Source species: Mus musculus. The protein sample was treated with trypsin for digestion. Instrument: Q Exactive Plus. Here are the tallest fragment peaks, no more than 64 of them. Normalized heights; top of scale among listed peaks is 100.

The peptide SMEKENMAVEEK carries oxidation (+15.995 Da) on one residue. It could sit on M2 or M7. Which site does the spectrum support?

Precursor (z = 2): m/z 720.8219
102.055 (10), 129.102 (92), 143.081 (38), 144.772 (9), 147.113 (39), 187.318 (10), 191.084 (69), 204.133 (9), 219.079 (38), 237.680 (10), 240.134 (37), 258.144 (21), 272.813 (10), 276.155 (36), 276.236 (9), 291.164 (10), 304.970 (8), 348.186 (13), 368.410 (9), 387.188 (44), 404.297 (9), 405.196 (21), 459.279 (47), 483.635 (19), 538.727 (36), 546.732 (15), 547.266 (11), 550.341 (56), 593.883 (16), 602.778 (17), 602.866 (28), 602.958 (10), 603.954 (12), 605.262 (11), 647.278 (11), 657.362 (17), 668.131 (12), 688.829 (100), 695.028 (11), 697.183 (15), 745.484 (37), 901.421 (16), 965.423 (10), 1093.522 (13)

When tested against b2 at 219.079, b5 at 605.262 and y9 at 1093.522, the placement at M7 holds and the placement at M2 does not. The site is M7, that is, SMEKENM[Oxidation]AVEEK.

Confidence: almost certain
Peak identities: y1 (147.11); y2 (276.16); y3 (405.20); y8 (965.42); y9 (1093.52); y9++ (547.27); b2 (219.08); b5 (605.26); y1-H2O (129.10); y2-H2O (258.14); y3-H2O (387.19); y8-CH4SO (901.42); y10-H2O++ (602.78); a2 (191.08); immonium E (102.06)